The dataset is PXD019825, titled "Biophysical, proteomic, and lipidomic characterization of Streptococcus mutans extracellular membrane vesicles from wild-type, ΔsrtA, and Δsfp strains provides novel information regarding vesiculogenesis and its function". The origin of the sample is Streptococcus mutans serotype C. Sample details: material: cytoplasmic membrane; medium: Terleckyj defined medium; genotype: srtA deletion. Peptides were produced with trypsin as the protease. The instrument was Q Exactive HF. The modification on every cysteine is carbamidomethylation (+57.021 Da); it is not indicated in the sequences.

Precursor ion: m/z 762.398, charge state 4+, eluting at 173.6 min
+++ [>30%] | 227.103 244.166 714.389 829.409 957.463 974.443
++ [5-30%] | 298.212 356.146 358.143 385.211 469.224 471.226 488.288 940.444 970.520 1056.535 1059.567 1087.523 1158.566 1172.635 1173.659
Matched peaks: 244.166 y2 +PK | 488.288 y4 +ML | 714.389 y6 +PE | 829.409 y7 +D | 957.463 y8 +Q | 1056.535 y9 +V | 385.211 b4 | 974.443 b9 | 1087.523 b10 +L | 1158.566 b11 +A | 940.444 y8-NH3 | 227.103 internal PE | 356.146 internal PEE | 358.143 internal PEM | 469.224 internal PEEL | 471.226 internal PEML
Peptide call: LAAEFSPEELAQYILTLTVQDPEMLPK
ID confidence: 0.90
Elemental formula: C139H220N30O44S; Monoisotopic mass: 3045.5620 Da; Explained intensity: 88%; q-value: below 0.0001; Species: Streptococcus mutans; Measured neutral mass: 3045.563 Da; Residues the ladder does not order: L1-E4, F5-E9, Q12-T18, P22-E23, M24-L25, P26-K27